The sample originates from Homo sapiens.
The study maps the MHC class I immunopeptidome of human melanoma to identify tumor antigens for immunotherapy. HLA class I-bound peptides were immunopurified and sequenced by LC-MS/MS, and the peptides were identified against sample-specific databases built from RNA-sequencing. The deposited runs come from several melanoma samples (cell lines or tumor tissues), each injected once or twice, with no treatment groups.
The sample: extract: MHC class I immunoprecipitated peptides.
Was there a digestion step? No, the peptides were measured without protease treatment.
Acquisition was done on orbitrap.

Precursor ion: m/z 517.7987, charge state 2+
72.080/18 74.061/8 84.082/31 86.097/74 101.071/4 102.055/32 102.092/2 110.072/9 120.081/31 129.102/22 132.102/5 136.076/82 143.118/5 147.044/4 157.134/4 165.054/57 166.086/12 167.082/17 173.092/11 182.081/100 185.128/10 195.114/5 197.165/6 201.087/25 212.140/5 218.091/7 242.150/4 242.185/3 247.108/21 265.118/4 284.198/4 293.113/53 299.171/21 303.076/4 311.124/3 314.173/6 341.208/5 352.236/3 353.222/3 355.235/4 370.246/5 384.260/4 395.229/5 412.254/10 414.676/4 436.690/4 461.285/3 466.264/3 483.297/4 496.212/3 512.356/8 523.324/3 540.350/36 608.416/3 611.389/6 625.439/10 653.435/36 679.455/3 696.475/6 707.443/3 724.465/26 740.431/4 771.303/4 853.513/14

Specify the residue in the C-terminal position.
Tyrosine, Y.

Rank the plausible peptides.
KIQGIIAEY (0.99)

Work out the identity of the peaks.
84.082 [imm. K-NH3], 86.097 [imm. L/I], 101.071 [imm. Q], 102.055 [imm. E], 136.076 [imm. Y], 157.134 [int(IA-CO)], 173.092 [int(AE-CO)], 182.081 [y1], 185.128 [int(IA)], 201.087 [int(AE)], 242.150 [int(IQ)], 242.185 [b2], 284.198 [int(GII)], 293.113 [y2-H2O], 299.171 [int(IQG)], 311.124 [y2], 314.173 [int(IAE)], 352.236 [b3-H2O], 353.222 [b3-NH3], 355.235 [int(GIIA)], 370.246 [b3], 412.254 [int(IQGI)], 512.356 [a5], 523.324 [b5-NH3], 540.350 [b5], 625.439 [a6], 653.435 [b6], 696.475 [a7], 707.443 [b7-NH3], 724.465 [b7], 853.513 [b8]

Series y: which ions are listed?
y1 and y2.